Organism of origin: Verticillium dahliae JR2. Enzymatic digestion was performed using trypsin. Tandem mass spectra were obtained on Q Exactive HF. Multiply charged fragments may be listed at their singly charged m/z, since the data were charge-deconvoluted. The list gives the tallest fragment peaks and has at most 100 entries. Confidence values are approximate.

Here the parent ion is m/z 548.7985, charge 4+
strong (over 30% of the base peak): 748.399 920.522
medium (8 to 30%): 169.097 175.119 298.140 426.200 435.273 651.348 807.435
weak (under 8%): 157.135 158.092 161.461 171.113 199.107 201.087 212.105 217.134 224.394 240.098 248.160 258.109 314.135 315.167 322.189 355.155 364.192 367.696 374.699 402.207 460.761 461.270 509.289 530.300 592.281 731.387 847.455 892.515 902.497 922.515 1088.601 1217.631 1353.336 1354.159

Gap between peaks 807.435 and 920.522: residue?
With a residue mass of 113.084, leucine or isoleucine (L/I) matches the gap of 113.087.

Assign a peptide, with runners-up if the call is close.
KLEHELGIPAEQVPTDLFR, probability 0.99

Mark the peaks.
y6: 748.399
b8: 920.522
y5: 651.348
y3: 435.273
internal PA: 169.097
internal PAEQ: 426.200
internal PAE: 298.140
y1: 175.119
b7: 807.435
b8++: 460.761
internal LG: 171.113
internal PTD: 314.135
b11: 1217.631
internal EQ-H2O: 240.098
y6++: 374.699
internal PT: 199.107
y7: 847.455
internal EQ: 258.109
b10: 1088.601
b8-H2O: 902.497
b9++: 509.289
y2: 322.189
internal AE: 201.087
y1-NH3: 158.092

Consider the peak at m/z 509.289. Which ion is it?
The m/z 509.289 peak is b9++, meaning the first 9 residues (KLEHELGIP), charge 2+.

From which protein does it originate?
isopentenyl-diphosphate Delta-isomerase (BJF96_g8533, A0A2J8DLL3), residues 142 to 160.

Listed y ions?
y1, y2, y3, y5, y6 and y7.